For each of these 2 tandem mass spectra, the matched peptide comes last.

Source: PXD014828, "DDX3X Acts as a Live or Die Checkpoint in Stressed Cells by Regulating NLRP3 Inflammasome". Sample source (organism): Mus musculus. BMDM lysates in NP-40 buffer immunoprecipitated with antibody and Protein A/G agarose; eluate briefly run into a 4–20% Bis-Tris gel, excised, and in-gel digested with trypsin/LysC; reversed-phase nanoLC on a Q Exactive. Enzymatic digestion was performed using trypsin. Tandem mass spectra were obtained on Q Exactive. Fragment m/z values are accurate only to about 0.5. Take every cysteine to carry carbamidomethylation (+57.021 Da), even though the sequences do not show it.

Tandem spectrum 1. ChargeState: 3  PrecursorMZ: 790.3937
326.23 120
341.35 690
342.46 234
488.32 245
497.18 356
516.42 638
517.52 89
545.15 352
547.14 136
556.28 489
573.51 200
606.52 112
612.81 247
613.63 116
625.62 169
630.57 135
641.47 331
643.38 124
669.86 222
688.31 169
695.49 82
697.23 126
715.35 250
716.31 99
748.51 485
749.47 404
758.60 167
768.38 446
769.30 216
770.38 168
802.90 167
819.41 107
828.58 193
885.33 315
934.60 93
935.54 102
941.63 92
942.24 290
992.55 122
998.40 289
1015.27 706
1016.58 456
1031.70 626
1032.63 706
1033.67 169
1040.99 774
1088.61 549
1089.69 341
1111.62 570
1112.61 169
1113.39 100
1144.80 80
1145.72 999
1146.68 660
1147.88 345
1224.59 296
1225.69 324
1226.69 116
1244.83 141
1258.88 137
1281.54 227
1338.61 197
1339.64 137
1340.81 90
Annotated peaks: y3 = 341.35; y4 = 488.32; y6 = 748.51; y8 = 934.60; y9 = 1031.70; y9²⁺ = 516.42; y10 = 1088.61; y10²⁺ = 545.15; y11 = 1145.72; y11²⁺ = 573.51; y12 = 1258.88; y20²⁺ = 1040.99; b6 = 715.35; b9 = 998.40; b11 = 1224.59; b11²⁺ = 612.81; b12 = 1281.54; b12²⁺ = 641.47; b13 = 1338.61; b13²⁺ = 669.86; b17²⁺ = 885.33; b18²⁺ = 941.63; b19²⁺ = 1015.27; b6-H2O = 697.23; b7-H2O = 768.38; b6 M+1 = 716.31; b7-H2O M+1 = 769.30; y10 M+1 = 1089.69; y11 M+1 = 1146.68; b13 M+1 = 1339.64
Candidates:
1. ECPPCAAPDLLGGPSVFIFPPK	0.99
Modified residues: only the fixed ones
Calculated monoisotopic mass: 2368.1596 Da
Backbone bonds with an ion: 12 of 21
Precursor neutral mass: 2368.159 Da

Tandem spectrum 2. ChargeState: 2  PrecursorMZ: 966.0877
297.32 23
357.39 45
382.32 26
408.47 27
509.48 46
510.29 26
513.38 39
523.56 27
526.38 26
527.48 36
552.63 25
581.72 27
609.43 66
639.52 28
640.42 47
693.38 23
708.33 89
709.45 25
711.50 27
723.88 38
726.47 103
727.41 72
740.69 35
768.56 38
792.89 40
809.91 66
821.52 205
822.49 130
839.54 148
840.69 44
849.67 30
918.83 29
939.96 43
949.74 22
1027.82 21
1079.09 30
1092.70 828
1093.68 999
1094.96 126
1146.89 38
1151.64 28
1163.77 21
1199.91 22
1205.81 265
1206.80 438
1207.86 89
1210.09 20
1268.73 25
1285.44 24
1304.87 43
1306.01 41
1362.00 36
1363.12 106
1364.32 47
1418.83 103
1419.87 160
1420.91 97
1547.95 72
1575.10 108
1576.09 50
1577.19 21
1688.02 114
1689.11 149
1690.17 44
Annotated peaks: y6 = 640.42; y7 = 768.56; y10 = 1092.70; y11 = 1205.81; y12 = 1304.87; y13 = 1362.00; y14 = 1418.83; b5 = 513.38; b8 = 726.47; b9 = 839.54; b12 = 1163.77; b16 = 1575.10; b17 = 1688.02; b7-H2O = 609.43; b8-H2O = 708.33; b9-H2O = 821.52; b9 M+1 = 840.69; y12 M+1 = 1306.01; b16 M+1 = 1576.09; b17 M+1 = 1689.11
Candidates:
1. VTIAQGGVLPNIQAVLLPK	0.99
Modified residues: none
Calculated monoisotopic mass: 1930.1615 Da
Backbone bonds with an ion: 9 of 18
Precursor neutral mass: 1930.161 Da